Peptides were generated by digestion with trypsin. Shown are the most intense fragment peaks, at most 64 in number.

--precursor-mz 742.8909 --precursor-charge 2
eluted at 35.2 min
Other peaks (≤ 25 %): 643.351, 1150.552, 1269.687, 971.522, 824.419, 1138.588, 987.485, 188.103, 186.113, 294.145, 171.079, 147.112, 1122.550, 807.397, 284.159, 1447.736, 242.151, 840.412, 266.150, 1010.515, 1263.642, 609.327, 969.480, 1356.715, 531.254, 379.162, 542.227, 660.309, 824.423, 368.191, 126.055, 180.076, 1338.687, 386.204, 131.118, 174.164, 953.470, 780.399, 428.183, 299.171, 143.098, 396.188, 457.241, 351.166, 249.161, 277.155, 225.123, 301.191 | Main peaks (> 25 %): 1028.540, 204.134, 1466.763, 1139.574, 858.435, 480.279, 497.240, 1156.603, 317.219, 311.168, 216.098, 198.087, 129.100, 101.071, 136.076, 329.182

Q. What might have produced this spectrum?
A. QSIQGLNTYYLGK (very strong)

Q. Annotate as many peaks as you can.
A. a1 = 101.071; imm. Y = 136.076; y1 = 147.112; a2 = 188.103; b2-H2O = 198.087; y2 = 204.134; b2 = 216.098; int(IQ) = 242.151; int(YL-CO) = 249.161; int(YL) = 277.155; int(IQG) = 299.171; a3 = 301.191; b3-H2O = 311.168; y3 = 317.219; b3 = 329.182; int(NTY) = 379.162; int(SIQG) = 386.204; int(TYY) = 428.183; b4 = 457.241; y4 = 480.279; b5-NH3 = 497.240; int(NTYY) = 542.227; y5 = 643.351; b8-H2O = 824.423; y7 = 858.435; y8 = 971.522; b9-H2O = 987.485; y9 = 1028.540; y10-H2O = 1138.588; y10-NH3 = 1139.574; b10-H2O = 1150.552; y10 = 1156.603; b11-H2O = 1263.642; y11 = 1269.687; y12 = 1356.715